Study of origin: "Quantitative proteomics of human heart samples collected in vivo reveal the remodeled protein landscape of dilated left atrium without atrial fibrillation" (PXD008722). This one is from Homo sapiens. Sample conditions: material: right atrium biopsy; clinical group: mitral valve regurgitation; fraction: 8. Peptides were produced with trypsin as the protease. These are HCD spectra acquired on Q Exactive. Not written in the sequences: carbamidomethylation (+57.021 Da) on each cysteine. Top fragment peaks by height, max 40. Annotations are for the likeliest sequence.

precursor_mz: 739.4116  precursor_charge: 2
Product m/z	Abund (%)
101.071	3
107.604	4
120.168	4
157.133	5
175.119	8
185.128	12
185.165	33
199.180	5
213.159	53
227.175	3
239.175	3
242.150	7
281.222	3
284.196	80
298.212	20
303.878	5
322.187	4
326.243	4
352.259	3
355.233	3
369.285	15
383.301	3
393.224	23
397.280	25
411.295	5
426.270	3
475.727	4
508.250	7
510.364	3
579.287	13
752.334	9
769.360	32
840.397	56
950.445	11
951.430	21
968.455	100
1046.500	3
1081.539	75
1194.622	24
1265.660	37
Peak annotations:
ion	m/z
y1	175.119
y2	322.187
y3	393.224
y4	508.250
y5	579.287
y6	769.360
y7	840.397
y8	968.455
y9	1081.539
y10	1194.622
y11	1265.660
b2	213.159
b3	284.196
b4	397.280
b5	510.364
y6-NH3	752.334
y8-H2O	950.445
y8-NH3	951.430
y8-H2O^2+	475.727
a2	185.165
a4	369.285
int. LA-CO	157.133
int. LA	185.128
int. LI-CO	199.180
int. LI	227.175
int. IQ	242.150
int. LAL	298.212
int. LIQ	355.233
int. LALI	411.295
int. ALIQ	426.270
imm. Q	101.071
Best candidate: VLALIQAW(+3.99)ADAFR
How sure: 90%
Mods: oxidation to kynurenine on W8; Formula: C69H108N18O18; Calculated monoisotopic mass: 1476.8089 Da; Bond coverage: 11 of 12; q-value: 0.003; Organism: Homo sapiens; Stretches of unproven order: V1-L2